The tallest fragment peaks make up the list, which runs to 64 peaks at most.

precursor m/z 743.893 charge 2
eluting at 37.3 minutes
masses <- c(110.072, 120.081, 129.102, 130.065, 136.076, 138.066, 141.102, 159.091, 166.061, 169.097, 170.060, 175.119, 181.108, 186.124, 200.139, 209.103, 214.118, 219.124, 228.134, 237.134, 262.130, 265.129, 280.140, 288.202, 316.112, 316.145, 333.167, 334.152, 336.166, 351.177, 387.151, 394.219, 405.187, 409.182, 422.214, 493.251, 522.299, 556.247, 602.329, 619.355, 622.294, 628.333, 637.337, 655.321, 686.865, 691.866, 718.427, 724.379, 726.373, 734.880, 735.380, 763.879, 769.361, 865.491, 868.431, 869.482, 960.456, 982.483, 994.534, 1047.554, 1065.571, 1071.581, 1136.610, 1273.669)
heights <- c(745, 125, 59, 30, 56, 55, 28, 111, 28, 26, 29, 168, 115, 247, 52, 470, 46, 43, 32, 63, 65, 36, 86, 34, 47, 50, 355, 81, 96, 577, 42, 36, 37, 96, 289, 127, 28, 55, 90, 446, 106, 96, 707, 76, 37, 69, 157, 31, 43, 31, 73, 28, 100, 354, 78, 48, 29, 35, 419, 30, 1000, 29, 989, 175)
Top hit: NVHAAEFVPSFLR
ID confidence: 0.99
Bonds covered: 11 of 12
From protein: Eukaryotic peptide chain release factor GTP-binding subunit ERF3B (GSPT2, Q8IYD1)
Residues: 62-74
Neutral mass: 1485.771 Da
Peak identities:
* 110.072 = imm H
* 120.081 = imm F
* 175.119 = y1
* 181.108 = HA-CO internal
* 186.124 = a2
* 209.103 = HA internal
* 214.118 = b2
* 237.134 = VH internal
* 280.140 = HAA internal
* 288.202 = y2
* 333.167 = b3-H2O
* 334.152 = b3-NH3
* 351.177 = b3
* 394.219 = a4
* 405.187 = b4-NH3
* 409.182 = HAAE internal
* 422.214 = b4
* 493.251 = b5
* 522.299 = y4
* 602.329 = y5-NH3
* 619.355 = y5
* 622.294 = b6
* 628.333 = y11-H2O²⁺
* 637.337 = y11²⁺
* 686.865 = y12²⁺
* 718.427 = y6
* 735.380 = precursor-NH3²⁺
* 769.361 = b7
* 865.491 = y7
* 868.431 = b8
* 994.534 = y8
* 1047.554 = y9-H2O
* 1065.571 = y9
* 1136.610 = y10
* 1273.669 = y11

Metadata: Species of origin: Homo sapiens. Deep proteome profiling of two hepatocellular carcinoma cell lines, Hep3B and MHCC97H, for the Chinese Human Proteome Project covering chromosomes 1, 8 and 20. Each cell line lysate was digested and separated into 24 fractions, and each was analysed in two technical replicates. Sample details: run type: fraction series; strain: Hep3B; material: cells; health: hepatocellular carcinoma; method: Q Exactive, data-dependent LC-MS/MS; fraction: fraction 15. How were the ions fragmented? By HCD.